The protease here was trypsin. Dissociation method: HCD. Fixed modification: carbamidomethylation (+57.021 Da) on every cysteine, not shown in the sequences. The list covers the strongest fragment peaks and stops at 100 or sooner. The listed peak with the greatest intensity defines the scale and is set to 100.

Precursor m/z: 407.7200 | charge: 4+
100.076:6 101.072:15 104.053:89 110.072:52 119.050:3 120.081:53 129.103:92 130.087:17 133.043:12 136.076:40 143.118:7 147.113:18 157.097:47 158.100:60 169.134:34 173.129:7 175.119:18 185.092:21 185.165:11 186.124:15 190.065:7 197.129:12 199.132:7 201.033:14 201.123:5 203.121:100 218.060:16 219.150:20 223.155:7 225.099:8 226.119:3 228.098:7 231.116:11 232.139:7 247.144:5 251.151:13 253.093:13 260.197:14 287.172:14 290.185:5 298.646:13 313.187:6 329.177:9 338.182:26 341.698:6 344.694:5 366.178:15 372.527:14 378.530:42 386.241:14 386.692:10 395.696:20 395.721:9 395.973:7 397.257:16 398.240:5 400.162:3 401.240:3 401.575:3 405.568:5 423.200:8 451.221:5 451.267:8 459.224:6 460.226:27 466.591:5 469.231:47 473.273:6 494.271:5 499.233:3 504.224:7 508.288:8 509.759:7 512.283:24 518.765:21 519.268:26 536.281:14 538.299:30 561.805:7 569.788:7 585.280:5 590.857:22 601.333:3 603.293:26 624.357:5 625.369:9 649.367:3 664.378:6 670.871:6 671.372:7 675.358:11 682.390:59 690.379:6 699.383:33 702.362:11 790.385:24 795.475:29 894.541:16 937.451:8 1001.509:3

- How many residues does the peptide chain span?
  Residue count: 15.

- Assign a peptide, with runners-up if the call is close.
  #1 MVGCTGKVIGIDHIK (very likely, 90%)

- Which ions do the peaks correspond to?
  imm. M 104.05 | imm. H 110.07 | y(1)-H2O 129.10 | y(1)-NH3 130.09 | imm. C(cam) 133.04 | y(1) 147.11 | y(3)^2 199.13 | a(2) 203.12 | b(2) 231.12 | y(2) 260.20 | TGK internal 287.17 | y(5)^2 313.19 | y(6)^2 341.70 | IDH internal 366.18 | TGKV internal 386.24 | y(3) 397.26 | y(7)^2 398.24 | GIDH internal 423.20 | y(13)^3 466.59 | y(4)-H2O 494.27 | y(4) 512.28 | y(11)^2 590.86 | y(5) 625.37 | y(6)-H2O 664.38 | y(12)^2 670.87 | y(12)^2 M+1 671.37 | y(6) 682.39 | y(13)-H2O^2 690.38 | y(13)^2 699.38 | y(7) 795.48 | y(8) 894.54

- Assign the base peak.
  The identity of the m/z 203.121 peak is a(2): the first 2 residues (MV), charge 1+, minus CO.

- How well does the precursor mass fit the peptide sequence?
  Calculated m/z: 407.7219; error: -4.7 ppm.